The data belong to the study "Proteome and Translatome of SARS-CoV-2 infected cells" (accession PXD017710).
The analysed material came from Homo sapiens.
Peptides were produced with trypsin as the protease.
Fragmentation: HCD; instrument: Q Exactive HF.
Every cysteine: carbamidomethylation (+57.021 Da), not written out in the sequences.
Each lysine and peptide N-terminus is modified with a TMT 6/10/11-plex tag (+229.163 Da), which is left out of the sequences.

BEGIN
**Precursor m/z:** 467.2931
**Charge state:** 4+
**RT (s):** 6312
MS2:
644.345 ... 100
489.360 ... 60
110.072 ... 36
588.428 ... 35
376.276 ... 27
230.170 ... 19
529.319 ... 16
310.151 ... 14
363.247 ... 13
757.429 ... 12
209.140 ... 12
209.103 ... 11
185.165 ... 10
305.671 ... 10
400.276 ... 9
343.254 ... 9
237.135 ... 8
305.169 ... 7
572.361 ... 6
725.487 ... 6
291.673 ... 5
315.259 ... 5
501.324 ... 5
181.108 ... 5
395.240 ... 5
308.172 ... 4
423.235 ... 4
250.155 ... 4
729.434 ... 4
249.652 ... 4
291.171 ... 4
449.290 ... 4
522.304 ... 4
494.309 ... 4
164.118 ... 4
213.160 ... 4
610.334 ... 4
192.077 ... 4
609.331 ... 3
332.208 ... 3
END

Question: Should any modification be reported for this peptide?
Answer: No modifications to list.

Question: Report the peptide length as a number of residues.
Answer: Number of residues: 13.

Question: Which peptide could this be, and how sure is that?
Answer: LGEDIVITAHVLK, 0.99

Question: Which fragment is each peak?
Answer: 376.276 y1; 489.360 y2; 588.428 y3; 725.487 y4; 363.247 y4(2+); 449.290 y6(2+); 343.254 b1; 400.276 b2; 529.319 b3; 644.345 b4; 757.429 b5; 315.259 a1; 501.324 a3; 729.434 a5; 181.108 internal AH-CO; 185.165 internal IV-CO; 209.103 internal AH; 209.140 internal HV-CO; 213.160 internal IV; 237.135 internal HV; 308.172 internal AHV; 310.151 internal TAH; 423.235 internal ITAH; 110.072 Imm-H; 230.170 tag ion

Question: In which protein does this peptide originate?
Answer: Acyl-coenzyme A thioesterase 13 (ACOT13, Q9NPJ3), residues 96 to 108.

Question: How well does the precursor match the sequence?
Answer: The calculated m/z equals 467.2921; accordingly, the error equals +2.2 ppm.

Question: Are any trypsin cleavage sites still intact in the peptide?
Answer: It has none.